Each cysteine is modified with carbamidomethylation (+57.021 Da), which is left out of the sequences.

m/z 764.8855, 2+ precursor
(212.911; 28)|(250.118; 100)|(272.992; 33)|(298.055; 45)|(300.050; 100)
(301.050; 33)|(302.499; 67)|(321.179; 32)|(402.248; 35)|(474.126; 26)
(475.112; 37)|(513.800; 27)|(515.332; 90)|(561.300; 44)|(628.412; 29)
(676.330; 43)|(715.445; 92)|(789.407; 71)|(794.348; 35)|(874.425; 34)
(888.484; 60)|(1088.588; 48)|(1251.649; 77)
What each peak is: 561.300: y5, 676.330: y6 +D, 789.407: y7 +L, 888.484: y8 +V, 1088.588: y10 +SL, 1251.649: y11 +Y, 250.118: a2
Peptide candidates:
1. NYYSLVLDSALDR	0.99
Modified residues: none
Molecular formula: C68H105N17O23
Monoisotopic mass: 1527.7569 Da
Precursor mass error: -0.3 ppm
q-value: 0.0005
Precursor neutral mass: 1527.756 Da
Residues whose order the peaks leave open: N1-Y2, S4-L5, S9-R13

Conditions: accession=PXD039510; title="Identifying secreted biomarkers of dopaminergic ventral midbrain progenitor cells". Organism(s): Homo sapiens. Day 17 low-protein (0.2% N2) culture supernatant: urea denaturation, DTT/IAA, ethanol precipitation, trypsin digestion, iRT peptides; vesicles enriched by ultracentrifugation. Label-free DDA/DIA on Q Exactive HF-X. Sample details: method: label-free LC-MS/MS, Q Exactive HF-X. Proteolysis was carried out with trypsin. MS/MS fragmentation: HCD.